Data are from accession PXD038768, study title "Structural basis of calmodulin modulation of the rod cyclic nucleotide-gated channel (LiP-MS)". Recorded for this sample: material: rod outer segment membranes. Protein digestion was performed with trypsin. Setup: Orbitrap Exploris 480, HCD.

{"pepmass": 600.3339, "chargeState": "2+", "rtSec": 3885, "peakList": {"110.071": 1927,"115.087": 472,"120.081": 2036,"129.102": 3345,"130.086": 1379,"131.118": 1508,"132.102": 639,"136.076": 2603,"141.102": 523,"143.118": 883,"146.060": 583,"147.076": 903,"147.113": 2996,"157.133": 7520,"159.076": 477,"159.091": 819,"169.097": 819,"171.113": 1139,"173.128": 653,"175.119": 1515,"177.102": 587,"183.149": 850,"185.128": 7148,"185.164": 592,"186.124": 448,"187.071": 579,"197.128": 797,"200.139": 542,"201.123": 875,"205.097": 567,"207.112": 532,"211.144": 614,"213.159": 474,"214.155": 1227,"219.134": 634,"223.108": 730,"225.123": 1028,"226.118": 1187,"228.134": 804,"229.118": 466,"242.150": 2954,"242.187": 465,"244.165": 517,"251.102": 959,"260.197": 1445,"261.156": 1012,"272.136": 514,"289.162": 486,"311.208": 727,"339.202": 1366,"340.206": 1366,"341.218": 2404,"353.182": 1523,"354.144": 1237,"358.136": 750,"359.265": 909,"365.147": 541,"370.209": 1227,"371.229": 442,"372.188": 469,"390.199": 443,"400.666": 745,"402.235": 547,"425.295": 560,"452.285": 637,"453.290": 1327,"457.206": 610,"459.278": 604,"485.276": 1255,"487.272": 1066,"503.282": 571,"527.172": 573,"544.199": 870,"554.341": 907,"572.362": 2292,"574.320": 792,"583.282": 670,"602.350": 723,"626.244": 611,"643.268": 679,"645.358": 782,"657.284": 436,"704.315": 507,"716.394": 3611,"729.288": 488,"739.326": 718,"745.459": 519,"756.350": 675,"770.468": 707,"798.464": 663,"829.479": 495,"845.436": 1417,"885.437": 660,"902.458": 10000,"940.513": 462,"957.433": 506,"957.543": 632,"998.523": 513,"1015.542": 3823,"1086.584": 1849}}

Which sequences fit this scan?
LALGENNEVLK
How sure: 99%

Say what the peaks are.
y_1-H2O: 129.102
y_1-NH3: 130.086
y_1: 147.113
a_2: 157.133
b_2: 185.128
internal ALG: 242.150
y_2-H2O: 242.187
y_2: 260.197
internal ENN: 358.136
y_3: 359.265
internal NNEV: 457.206
y_5: 602.350
y_6: 716.394
y_7: 845.436
y_8-NH3: 885.437
y_8: 902.458
y_9-NH3: 998.523
y_9: 1015.542
y_10: 1086.584

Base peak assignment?
That's y_8 at m/z 902.458, in other words the last 8 residues (GENNEVLK), charge 1+.

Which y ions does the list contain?
y1, y2, y3, y5, y6, y7, y8, y9 and y10.

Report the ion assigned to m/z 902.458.
The identity of the m/z 902.458 peak is y_8: the last 8 residues (GENNEVLK), charge 1+.

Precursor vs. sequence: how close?
The deviation from the calculated m/z of 600.3352 is -2.1 ppm.